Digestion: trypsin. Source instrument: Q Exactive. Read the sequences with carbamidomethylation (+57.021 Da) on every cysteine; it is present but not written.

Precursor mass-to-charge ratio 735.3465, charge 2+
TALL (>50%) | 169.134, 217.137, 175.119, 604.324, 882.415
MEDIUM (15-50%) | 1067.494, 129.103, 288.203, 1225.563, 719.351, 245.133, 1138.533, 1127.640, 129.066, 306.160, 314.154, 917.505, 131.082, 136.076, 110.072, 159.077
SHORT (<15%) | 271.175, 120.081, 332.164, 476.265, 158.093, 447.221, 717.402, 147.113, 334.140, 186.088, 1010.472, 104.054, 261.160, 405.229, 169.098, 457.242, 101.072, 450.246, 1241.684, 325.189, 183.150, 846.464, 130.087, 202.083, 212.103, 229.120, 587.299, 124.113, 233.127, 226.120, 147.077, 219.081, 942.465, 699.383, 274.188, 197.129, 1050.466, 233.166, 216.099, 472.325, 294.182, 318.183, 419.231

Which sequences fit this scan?
LMSAGQYDQAVMR (confidence 99%)

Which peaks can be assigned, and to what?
{"immonium Q": 101.072, "immonium M": 104.054, "int(AG)": 129.066, "int(SA-CO)": 131.082, "immonium Y": 136.076, "y1-NH3": 158.093, "int(SA)": 159.077, "y1": 175.119, "int(GQ)": 186.088, "int(SAG)": 216.099, "a2": 217.137, "int(MS)": 219.081, "b2": 245.133, "y2": 306.160, "b3-H2O": 314.154, "b3": 332.164, "y3": 405.229, "y4": 476.265, "y5-NH3": 587.299, "y5": 604.324, "y6": 719.351, "y7": 882.415, "y8": 1010.472, "y9-NH3": 1050.466, "y9": 1067.494, "y10": 1138.533, "y11": 1225.563}